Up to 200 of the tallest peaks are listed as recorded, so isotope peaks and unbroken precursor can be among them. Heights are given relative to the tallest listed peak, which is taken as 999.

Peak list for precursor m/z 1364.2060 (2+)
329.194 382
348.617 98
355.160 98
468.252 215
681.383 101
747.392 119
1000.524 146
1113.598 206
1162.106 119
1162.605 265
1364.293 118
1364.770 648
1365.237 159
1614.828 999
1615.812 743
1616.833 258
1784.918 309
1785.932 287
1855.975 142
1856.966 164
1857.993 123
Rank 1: AGYLPQEIAGLPDGTVVEAVMSTVPGR (confidence 0.90)
Chemical formula: C120H195N31O39S
Calculated monoisotopic mass: 2726.3949 Da
Matched intensity: 59%
Bonds covered: 7 of 26
Protein match: Probable ATP-binding protein YbiT (MXAN_3339, Q1D735)
Taxon: Myxococcus xanthus
Precursor neutral mass: 2726.397 Da
Matched peaks: y3 at 329.19; y7 at 747.39; y16 at 1614.83; y18 at 1784.92; y19 at 1855.98; y23 2+ at 1162.11; b10 at 1000.52; b11 at 1113.60; internal LPQE at 468.25; y23 2+ 13C at 1162.61; y18 13C at 1785.93; y19 13C at 1856.97

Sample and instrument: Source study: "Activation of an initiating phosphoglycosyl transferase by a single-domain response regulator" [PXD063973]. The sample comes from Myxococcus xanthus DK 1622. Sample conditions: strain: DK1622 background; material: cells. Proteins were cut into peptides with trypsin. Acquisition: HCD on Orbitrap Exploris 480.